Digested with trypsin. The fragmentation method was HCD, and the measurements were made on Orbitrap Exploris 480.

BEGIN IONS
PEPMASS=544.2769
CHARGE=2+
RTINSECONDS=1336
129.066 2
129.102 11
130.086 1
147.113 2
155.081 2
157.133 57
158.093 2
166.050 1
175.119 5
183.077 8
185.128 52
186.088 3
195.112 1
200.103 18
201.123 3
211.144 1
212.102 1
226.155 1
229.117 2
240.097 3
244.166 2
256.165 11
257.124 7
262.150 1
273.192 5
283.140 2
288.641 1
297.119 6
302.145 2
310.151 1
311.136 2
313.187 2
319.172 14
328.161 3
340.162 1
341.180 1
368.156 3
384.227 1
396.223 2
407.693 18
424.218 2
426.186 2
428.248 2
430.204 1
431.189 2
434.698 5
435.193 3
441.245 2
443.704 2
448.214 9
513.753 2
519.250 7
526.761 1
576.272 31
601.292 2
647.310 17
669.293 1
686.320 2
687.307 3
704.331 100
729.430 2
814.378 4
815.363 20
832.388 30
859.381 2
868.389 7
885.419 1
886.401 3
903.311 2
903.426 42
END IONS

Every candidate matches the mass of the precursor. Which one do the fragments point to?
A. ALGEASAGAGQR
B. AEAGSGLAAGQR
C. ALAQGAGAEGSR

C. Matching b and y ions: 3 for A, 1 for B and 15 for C.

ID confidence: secure
Fragment ions: y(1) = 175.119, y(2) = 262.150, y(3) = 319.172, y(4) = 448.214, y(5) = 519.250, y(6) = 576.272, y(6)++ = 288.641, y(7) = 647.310, y(8) = 704.331, y(9) = 832.388, y(10) = 903.426, b(2) = 185.128, b(3) = 256.165, b(4) = 384.227, b(5) = 441.245, y(1)-NH3 = 158.093, y(3)-NH3 = 302.145, y(4)-H2O = 430.204, y(4)-NH3 = 431.189, y(8)-H2O = 686.320, y(8)-NH3 = 687.307, y(9)-H2O = 814.378, y(9)-NH3 = 815.363, y(9)-H2O++ = 407.693, y(10)-H2O = 885.419, y(10)-NH3 = 886.401, y(10)-NH3++ = 443.704, b(5)-NH3 = 424.218, a(2) = 157.133, internal GA = 129.066, internal QG = 186.088, internal AQ = 200.103, internal AQG = 257.124, internal LAQ = 313.187, internal AQGA = 328.161